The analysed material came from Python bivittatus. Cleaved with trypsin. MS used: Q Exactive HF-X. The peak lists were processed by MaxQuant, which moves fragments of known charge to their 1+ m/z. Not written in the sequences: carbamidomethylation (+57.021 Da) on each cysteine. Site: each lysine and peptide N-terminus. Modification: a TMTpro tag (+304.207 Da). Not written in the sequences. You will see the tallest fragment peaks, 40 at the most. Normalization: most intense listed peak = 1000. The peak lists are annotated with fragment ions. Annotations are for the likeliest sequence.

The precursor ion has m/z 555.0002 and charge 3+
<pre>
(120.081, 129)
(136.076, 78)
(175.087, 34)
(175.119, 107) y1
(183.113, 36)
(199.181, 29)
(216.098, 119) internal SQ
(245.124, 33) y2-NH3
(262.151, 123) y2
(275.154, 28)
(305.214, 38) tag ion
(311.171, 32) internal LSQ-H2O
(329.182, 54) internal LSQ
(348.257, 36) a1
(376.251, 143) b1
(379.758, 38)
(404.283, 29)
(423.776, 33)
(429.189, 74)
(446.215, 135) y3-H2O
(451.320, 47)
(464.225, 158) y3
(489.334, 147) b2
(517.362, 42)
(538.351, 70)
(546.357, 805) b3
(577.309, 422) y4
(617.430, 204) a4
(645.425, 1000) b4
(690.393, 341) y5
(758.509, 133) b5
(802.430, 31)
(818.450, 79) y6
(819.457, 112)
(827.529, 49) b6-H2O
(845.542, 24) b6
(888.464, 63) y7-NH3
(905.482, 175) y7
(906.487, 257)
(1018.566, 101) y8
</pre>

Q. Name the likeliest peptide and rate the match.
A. ALGVLSQLIW[Oxidation]SR
Match probability: 90%
Other possibilities: none

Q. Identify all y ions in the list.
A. y1, y2, y3, y4, y5, y6, y7 and y8.

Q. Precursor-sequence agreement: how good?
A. The m/z should be 555.0003 in theory, so the error is -0.1 ppm.

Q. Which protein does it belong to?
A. Citrate synthase (CS, A0A9F2Q3X3), residues 432 to 443.

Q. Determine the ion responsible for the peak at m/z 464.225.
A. It is y3 at m/z 464.225: the last 3 residues (WSR), charge 1+.